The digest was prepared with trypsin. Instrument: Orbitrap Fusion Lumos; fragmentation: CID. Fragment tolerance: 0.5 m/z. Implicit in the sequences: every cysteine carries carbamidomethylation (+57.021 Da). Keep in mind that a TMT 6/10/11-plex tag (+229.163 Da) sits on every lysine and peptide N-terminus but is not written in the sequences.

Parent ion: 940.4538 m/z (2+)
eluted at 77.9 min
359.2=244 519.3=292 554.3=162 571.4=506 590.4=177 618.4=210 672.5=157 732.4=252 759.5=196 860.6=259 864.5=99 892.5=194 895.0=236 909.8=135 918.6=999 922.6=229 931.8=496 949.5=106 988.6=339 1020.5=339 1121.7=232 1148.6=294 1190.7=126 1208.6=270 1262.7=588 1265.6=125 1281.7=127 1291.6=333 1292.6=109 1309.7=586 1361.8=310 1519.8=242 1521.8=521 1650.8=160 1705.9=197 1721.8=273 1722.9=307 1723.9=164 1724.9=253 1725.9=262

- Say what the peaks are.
  359.2 = b1; 519.3 = b2; 554.3 = y4-NH3; 571.4 = y4; 590.4 = a3; 618.4 = b3; 672.5 = y5; 732.4 = b4; 759.5 = y6; 860.6 = y7; 864.5 = a5; 892.5 = b5; 931.8 = precursor-H2O(2+); 949.5 = b6; 988.6 = y9; 1020.5 = b7; 1121.7 = b8; 1148.6 = y10; 1190.7 = b9-H2O; 1208.6 = b9; 1262.7 = y11; 1291.6 = b10-H2O; 1309.7 = b10; 1361.8 = y12; 1519.8 = b12; 1521.8 = y13; 1705.9 = b13

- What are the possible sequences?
  ECVNCGATSTPLWR 99%

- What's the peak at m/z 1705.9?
  The ion at m/z 1705.9 is b13, corresponding to the first 13 residues (ECVNCGATSTPLW), charge 1+.

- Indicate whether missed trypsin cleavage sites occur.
  Zero missed sites.